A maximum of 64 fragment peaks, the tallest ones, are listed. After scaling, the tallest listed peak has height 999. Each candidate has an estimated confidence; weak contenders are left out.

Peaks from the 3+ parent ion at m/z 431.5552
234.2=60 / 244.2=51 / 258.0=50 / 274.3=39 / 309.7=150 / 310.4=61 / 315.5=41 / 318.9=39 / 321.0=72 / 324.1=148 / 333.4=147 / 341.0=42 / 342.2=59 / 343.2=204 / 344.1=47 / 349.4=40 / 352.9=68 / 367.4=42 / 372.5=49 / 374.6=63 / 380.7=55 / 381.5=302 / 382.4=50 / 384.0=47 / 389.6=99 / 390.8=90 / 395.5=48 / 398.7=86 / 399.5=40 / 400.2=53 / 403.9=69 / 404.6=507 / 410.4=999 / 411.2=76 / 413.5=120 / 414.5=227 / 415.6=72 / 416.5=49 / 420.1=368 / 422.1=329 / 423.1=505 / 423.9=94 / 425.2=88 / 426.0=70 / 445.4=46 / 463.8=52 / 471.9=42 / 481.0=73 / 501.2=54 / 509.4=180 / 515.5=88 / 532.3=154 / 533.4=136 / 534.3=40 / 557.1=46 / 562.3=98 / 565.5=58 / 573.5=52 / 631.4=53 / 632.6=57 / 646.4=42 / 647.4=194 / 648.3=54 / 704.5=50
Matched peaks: y2 234.2, y3 333.4, y4 404.6, y5 532.3, y6 647.4, y9++ 509.4, b5 646.4, b5++ 324.1, b6++ 381.5, b4-H2O or y5-NH3 515.5, y6 isotope 648.3
Shortlist:
1. M(+15.99)QKEIDQAVSK, 0.98
Mods: oxidation on M1; Precursor error: -0.3 ppm; Intensity explained: 25%; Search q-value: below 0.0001; Measured neutral mass: 1291.644 Da; Order not shown by the fragments: M1-Q2, K3-I5, S10-K11

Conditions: The study covers Bathymodiolus thermophilus and Bathymodiolus azoricus. The sample: material: gill tissue. Proteins were proteolysed with trypsin. The fragment scans are low resolution (about ±0.5 m/z).